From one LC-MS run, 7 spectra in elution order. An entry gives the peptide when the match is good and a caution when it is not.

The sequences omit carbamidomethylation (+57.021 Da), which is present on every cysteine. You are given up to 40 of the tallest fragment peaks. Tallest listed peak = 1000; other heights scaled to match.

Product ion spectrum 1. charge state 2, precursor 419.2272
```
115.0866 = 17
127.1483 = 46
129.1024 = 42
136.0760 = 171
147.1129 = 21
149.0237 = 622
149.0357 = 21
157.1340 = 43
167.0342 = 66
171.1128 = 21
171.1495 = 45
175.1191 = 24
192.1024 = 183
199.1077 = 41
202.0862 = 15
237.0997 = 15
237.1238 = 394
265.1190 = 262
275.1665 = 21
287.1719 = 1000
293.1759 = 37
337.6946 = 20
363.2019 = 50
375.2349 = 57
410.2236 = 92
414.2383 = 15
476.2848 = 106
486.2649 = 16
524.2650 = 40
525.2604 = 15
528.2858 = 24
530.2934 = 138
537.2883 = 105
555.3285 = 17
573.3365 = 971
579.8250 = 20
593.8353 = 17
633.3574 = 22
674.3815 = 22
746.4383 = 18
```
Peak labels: y1+ 175.1191 | y3+ 375.2349 | y4+ 476.2848 | y5+ 573.3365 | y5++ 287.1719 | y6+ 674.3815 | y6++ 337.6946 | b2+ 265.1190 | y5-H2O+ 555.3285 | a2+ 237.1238 | precursor-H2O++ 410.2236 | int(TP-CO) 171.1128 | int(TP) 199.1077 | Imm-Y 136.0760
Possible sequences:
#1 YTPTISR	0.98
Mass error: +0.8 ppm | Backbone bonds with an ion: 5 of 6 | Protein: Proteasome subunit beta type-2 (PSMB2, P49721)

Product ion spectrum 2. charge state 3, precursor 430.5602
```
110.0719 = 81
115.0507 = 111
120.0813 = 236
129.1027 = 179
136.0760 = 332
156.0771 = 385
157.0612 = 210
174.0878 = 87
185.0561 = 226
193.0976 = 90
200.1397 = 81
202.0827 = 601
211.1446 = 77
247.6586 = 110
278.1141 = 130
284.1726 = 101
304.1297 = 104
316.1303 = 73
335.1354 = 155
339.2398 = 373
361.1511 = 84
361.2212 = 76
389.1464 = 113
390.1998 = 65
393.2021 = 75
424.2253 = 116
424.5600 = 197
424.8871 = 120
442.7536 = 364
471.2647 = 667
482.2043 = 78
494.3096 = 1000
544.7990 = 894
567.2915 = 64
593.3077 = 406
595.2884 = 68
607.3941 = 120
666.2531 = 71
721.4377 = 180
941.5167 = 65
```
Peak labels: y1+ 156.0771 | y2+ 284.1726 | y4+ 494.3096 | y4++ 247.6586 | y5+ 607.3941 | y6+ 721.4377 | y6++ 361.2212 | y7++ 442.7536 | y8+ 941.5167 | y8++ 471.2647 | y9++ 544.7990 | b2+ 202.0827 | y10-NH3++ 593.3077 | b2-NH3+ 185.0561 | b4-NH3+ 389.1464 | b6-NH3+ 666.2531 | a2+ 174.0878 | precursor-H2O+++ 424.5600 | precursor-NH3+++ 424.8871 | int(IP) 211.1446 | int(YN) 278.1141 | int(GYN) 335.1354 | int(PLK) 339.2398 | int(NFGY) 482.2043 | Imm-H 110.0719 | Imm-F 120.0813 | Imm-Y 136.0760
Possible sequences:
#1 SNFGYNIPLKH	0.99
Mass error: +1.8 ppm | Backbone bonds with an ion: 8 of 10 | Protein: Proteasome subunit alpha type-3 (PSMA3, P25788)

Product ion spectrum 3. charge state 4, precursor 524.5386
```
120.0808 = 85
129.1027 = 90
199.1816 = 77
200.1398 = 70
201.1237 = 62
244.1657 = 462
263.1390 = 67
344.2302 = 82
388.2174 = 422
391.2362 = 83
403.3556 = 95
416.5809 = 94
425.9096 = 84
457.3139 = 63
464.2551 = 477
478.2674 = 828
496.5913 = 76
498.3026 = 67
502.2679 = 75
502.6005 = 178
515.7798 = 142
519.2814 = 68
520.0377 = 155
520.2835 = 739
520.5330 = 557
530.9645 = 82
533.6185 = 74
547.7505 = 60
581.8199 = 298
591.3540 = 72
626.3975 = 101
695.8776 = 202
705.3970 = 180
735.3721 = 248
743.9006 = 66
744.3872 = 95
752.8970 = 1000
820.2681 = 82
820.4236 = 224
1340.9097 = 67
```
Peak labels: y2+ 244.1657 | y3+ 391.2362 | y4+ 478.2674 | y5+ 591.3540 | y6+ 705.3970 | y7+ 820.4236 | y13++ 735.3721 | b4+ 498.3026 | b5+ 626.3975 | b10++ 581.8199 | b10+++ 388.2174 | b11+++ 425.9096 | b12++ 695.8776 | b12+++ 464.2551 | b13++ 752.8970 | b13+++ 502.2679 | y1-H2O+ 129.1027 | b13-H2O++ 743.9006 | b13-NH3++ 744.3872 | precursor-H2O++++ 520.0377 | precursor-NH3++++ 520.2835 | int(IS) 201.1237 | Imm-F 120.0808 | precursor-NH3++++ isotope 520.5330
Possible sequences:
#1 RIIDKNGIHDLDNISFPK	0.99
Mass error: +1.5 ppm | Backbone bonds with an ion: 9 of 17 | Protein: Proteasome subunit beta type-2 (PSMB2, P49721)

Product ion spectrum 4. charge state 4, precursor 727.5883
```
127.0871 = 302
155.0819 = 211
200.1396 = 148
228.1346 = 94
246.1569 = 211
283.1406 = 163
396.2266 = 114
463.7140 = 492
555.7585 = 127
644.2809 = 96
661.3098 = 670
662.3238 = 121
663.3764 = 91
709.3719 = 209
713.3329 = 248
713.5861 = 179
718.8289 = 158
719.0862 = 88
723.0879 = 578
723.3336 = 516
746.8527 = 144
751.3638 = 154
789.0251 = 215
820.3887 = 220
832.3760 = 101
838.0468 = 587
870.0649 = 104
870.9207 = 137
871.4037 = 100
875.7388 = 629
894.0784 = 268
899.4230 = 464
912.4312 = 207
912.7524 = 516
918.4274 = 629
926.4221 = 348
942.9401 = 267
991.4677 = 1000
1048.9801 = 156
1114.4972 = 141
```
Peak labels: b2+ 155.0819 | b3+ 283.1406 | b4+ 396.2266 | b8+ 926.4221 | b8++ 463.7140 | b10++ 555.7585 | a2+ 127.0871 | precursor-NH3++++ 723.0879 | precursor-NH3++++ isotope 723.3336
Possible sequences:
#1 GPQLFHMDPSGTFVQCDARAIGSASEGA via the M+1 peak	0.35
#2 GPQLFHMDPSGTFVQ(deam)CDARAIGSASEGA	0.20
Deamidation and a 13C precursor both add about 1 Da.

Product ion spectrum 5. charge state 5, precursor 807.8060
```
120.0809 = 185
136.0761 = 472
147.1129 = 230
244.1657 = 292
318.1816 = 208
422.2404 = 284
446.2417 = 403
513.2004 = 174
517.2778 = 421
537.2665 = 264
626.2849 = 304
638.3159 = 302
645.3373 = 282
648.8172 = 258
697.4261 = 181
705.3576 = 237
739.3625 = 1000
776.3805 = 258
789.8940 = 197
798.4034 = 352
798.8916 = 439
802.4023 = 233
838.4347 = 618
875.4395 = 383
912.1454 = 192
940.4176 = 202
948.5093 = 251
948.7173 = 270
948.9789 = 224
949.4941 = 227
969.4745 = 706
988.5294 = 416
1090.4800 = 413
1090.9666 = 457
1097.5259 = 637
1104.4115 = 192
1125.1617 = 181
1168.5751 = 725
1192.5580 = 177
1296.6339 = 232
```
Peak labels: y1+ 147.1129 | y3+ 422.2404 | y4+ 537.2665 | y5+ 638.3159 | y6+ 739.3625 | y7+ 838.4347 | y8+ 969.4745 | y9+ 1097.5259 | y10+ 1168.5751 | y11+ 1296.6339 | y11++ 648.8172 | y12++ 705.3576 | y14-H2O++ 798.4034 | y14-NH3++ 798.8916 | int(FGI) 318.1816 | int(FGIQ) 446.2417 | Imm-F 120.0809 | Imm-Y 136.0761
Possible sequences:
#1 SYNGGAVMAMKGKNCVAIAADRRFGIQAQMVTTDFQK	0.90
Mass error: +4.7 ppm | Backbone bonds with an ion: 11 of 36 | Protein: Proteasome subunit beta type-3 (PSMB3, P49720)

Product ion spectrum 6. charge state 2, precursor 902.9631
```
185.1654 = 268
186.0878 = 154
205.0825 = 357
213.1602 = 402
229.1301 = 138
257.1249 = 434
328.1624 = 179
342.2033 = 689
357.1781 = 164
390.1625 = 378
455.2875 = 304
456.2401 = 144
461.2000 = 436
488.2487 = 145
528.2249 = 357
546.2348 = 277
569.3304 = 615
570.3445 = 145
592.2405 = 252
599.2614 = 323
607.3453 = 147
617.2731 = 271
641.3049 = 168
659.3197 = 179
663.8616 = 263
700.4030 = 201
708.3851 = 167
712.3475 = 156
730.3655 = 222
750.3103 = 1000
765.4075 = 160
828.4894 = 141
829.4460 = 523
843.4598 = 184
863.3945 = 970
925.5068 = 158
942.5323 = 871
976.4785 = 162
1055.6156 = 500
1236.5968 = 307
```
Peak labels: y2+ 205.0825 | y5+ 390.1625 | y6+ 461.2000 | y7+ 592.2405 | y9+ 750.3103 | y10+ 863.3945 | y11+ 976.4785 | y13+ 1236.5968 | b2+ 213.1602 | b3+ 342.2033 | b4+ 455.2875 | b5+ 569.3304 | b7+ 829.4460 | b8+ 942.5323 | b9+ 1055.6156 | b8-NH3+ 925.5068 | a2+ 185.1654 | int(AGG) 186.0878 | int(AGGA) 257.1249 | int(EIN) 357.1781 | int(INPY) 488.2487
Possible sequences:
#1 VIEINPYLLGTMAGGAAD	0.99
Mass error: +2.2 ppm | Backbone bonds with an ion: 11 of 17 | Protein: Proteasome subunit beta type-5 (PSMB5, P28074)

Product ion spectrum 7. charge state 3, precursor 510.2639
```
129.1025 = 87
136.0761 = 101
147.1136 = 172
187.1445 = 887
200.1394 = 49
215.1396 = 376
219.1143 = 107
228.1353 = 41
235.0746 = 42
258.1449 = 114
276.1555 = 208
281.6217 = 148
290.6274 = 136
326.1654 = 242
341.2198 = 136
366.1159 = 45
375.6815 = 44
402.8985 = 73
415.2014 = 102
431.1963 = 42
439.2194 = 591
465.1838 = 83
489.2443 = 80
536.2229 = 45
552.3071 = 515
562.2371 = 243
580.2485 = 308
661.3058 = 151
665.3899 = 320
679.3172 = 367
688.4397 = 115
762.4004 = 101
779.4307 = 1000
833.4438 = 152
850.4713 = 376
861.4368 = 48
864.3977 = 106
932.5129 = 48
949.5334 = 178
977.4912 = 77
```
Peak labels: y1+ 147.1136 | y2+ 276.1555 | y3+ 439.2194 | y4+ 552.3071 | y5+ 665.3899 | y6+ 779.4307 | y7+ 850.4713 | y8+ 949.5334 | b2+ 215.1396 | b5+ 580.2485 | b6+ 679.3172 | b8+ 864.3977 | b9+ 977.4912 | y1-H2O+ 129.1025 | y2-H2O+ 258.1449 | y6-NH3+ 762.4004 | y7-NH3+ 833.4438 | y8-NH3+ 932.5129 | b4-H2O+ 415.2014 | b5-H2O+ 562.2371 | b6-H2O+ 661.3058 | a2+ 187.1445 | int(NL-CO) 200.1394 | int(NL) 228.1353 | int(SM(ox)) 235.0746 | int(NLL) 341.2198 | int(MSM(ox)) 366.1159 | int(MSM(ox)V) 465.1838 | Imm-Y 136.0761
Possible sequences:
#1 TLMSM(ox)VANLLYEK	0.60
#2 TLM(ox)SMVANLLYEK	0.40
Too few site-determining ions to place the modification firmly.
Protein: Proteasome subunit beta type-3 (PSMB3, P49720)

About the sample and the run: Sample from Homo sapiens. Note that fragmentation was by HCD.